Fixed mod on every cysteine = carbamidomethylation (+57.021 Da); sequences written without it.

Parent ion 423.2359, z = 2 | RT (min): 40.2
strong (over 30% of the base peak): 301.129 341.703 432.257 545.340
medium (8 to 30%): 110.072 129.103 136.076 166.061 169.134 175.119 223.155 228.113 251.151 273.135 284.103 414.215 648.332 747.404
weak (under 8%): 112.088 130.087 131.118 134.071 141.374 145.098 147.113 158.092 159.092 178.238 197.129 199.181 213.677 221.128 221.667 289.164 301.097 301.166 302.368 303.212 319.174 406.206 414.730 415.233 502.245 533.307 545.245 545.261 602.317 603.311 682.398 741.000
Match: YHILSGR
Conf.: 0.98
Not ruled out: none close
Modified residues: none
Explained intensity: 66%
Bond coverage: 5 of 6
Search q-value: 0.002
From protein: C-1-tetrahydrofolate synthase, mitochondrial (MIS1, P09440)
Position in protein: 35-41
Species: Saccharomyces cerevisiae
Observed mass: 844.457 Da
Interpreted peaks: {"y_5": 545.340, "b_2": 301.129, "y_4": 432.257, "y_6 2+": 341.703, "imm(H)": 110.072, "y_1": 175.119, "a_2": 273.135, "internal HI-CO": 223.155, "b_3": 414.215, "imm(Y)": 136.076, "internal HI": 251.151, "y_3": 319.174, "y_1-NH3": 158.092, "y_3-H2O": 301.166, "y_4-NH3": 415.233, "y_6": 682.398, "imm(R-NH3)": 112.088}

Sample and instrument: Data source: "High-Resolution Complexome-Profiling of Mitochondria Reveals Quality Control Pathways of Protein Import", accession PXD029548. Source organism: Saccharomyces cerevisiae. Conditions of this sample: material: isolated mitochondria; extract: digitonin-solubilised protein complexes, blue native gel slice; fraction: gel slice 113. For digestion, trypsin was used. Instrument | Orbitrap Exploris 480.